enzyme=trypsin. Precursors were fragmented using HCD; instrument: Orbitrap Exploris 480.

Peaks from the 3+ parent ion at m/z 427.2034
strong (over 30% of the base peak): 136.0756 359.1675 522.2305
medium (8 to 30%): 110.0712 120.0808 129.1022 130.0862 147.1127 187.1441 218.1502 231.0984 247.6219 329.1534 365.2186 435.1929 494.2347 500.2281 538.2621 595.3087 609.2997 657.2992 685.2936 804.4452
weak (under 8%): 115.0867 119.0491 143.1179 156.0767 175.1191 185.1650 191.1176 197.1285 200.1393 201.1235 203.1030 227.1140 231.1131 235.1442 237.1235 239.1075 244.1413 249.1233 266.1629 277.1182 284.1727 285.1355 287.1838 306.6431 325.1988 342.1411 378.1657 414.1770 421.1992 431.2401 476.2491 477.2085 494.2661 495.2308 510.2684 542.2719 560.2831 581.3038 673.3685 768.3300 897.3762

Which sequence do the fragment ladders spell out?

The precursor has m/z 427.2034 and charge 3+, which gives a neutral mass of 1278.588 Da.

y-ion series, C-terminus onward, starting at 19.018 (water plus a proton):
y1 147.1127: +128.0949 = K
y2 218.1502: +71.0375 = A
y3 365.2186: +147.0684 = F
y4 494.2661: +129.0475 = E
y5 595.3087: +101.0426 = T
Subtracting the last y ion from MH+: 684.29 = a gap, left open

The b series is read from the N-terminus and starts from a proton (1.007):
b2 244.1413: +243.1340 = tentatively D + K, or R + S, order unknown
b3 359.1675: +115.0262 = D
b4 522.2305: +163.0630 = Y
b5 685.2936: +163.0631 = Y

That gives <gap 243.1340>DYYTEFAK; these steps do not settle the rest.

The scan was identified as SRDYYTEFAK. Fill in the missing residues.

Gap 243.1340 -> SR (243.133)
The peptide's calculated mass is 1278.588 Da.

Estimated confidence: 0.99
Annotation: 147.1127 = y1 | 218.1502 = y2 | 365.2186 = y3 | 494.2661 = y4 | 595.3087 = y5 | 244.1413 = b2 | 359.1675 = b3 | 522.2305 = b4 | 685.2936 = b5 | 129.1022 = y1-H2O | 130.0862 = y1-NH3 | 200.1393 = y2-H2O | 201.1235 = y2-NH3 | 476.2491 = y4-H2O | 227.1140 = b2-NH3 | 342.1411 = b3-NH3 | 768.3300 = b6-H2O | 897.3762 = b7-H2O | 494.2347 = a4 | 657.2992 = a5 | 421.1992 = parent-H2O 3+ | 203.1030 = internal-TE-CO | 231.0984 = internal-TE | 249.1233 = internal-EF-CO | 277.1182 = internal-EF | 378.1657 = internal-TEF | 120.0808 = immonium F | 136.0756 = immonium Y